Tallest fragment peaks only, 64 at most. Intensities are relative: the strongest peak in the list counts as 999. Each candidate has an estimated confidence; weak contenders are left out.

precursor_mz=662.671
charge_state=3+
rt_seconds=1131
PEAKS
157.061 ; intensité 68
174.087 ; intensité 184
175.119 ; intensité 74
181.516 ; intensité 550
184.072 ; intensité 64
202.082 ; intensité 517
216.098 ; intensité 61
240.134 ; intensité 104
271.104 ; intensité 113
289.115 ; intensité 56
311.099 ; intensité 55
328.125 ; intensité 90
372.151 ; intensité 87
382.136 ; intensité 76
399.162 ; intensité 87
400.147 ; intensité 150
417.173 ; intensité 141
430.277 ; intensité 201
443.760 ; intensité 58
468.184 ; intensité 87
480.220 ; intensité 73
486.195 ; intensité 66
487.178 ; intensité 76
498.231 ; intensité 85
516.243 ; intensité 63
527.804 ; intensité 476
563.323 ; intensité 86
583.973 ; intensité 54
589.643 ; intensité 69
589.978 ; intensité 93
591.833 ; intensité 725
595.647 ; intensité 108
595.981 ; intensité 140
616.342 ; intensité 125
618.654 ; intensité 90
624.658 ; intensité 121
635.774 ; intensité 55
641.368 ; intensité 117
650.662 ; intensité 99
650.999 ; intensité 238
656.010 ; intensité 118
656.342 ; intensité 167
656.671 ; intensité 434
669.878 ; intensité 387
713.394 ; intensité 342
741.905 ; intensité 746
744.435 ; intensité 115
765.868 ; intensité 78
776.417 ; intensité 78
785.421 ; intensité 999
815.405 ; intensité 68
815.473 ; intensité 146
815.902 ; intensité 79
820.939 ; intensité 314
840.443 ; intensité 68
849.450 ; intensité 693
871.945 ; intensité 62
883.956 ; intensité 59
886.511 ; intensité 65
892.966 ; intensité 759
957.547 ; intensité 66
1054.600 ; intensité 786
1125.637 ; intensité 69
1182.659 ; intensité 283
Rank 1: NSSGASGSGVGAPAAAKADGVVR
ID confidence: 0.99
Elemental formula: C80H136N28O31
Theoretical neutral mass: 1984.9926 Da
Explained intensity: 81%
Bonds covered: 19 of 22
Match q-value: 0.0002
Residues whose order the peaks leave open: A18-D19, G20-V22
Peak identities:
174.087	a2
175.119	y1
184.072	b2-H2O
202.082	b2
216.098	internal SGA
240.134	internal APA
271.104	b3-H2O
289.115	b3
328.125	b4-H2O
399.162	b5-H2O
400.147	b5-NH3
417.173	b5
430.277	y4
443.760	y9(2+)
486.195	b6-H2O
487.178	b6-NH3
527.804	y11(2+)
563.323	y12(2+)
591.833	y13(2+)
595.647	y21(3+)
595.981	y21(3+)+i
616.342	y6
624.658	y22(3+)
641.368	y14(2+)
656.671	prec-H2O(3+)
669.878	y15(2+)
713.394	y16(2+)
741.905	y17(2+)
744.435	y7
776.417	y18-H2O(2+)
785.421	y18(2+)
815.473	y8
820.939	y19(2+)
840.443	y20-H2O(2+)
849.450	y20(2+)
883.956	y21-H2O(2+)
886.511	y9
892.966	y21(2+)
957.547	y10
1054.600	y11
1125.637	y12
1182.659	y13

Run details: The sample material stems from Chlamydomonas reinhardtii. Experimental condition: strain: CC-4422 (dhc1b-3, mt+); genotype: dhc1b-3 temperature-sensitive dynein-2 heavy chain mutant; material: cilia; treatment: 34 °C for 10 hours, in situ DSSO cross-linking; medium: Tris-acetate-phosphate (TAP); extract: DSSO cross-linked peptides, size exclusion chromatography fraction; fraction: SEC C4. Proteolysis was carried out with trypsin. Spectra were acquired on Orbitrap Eclipse.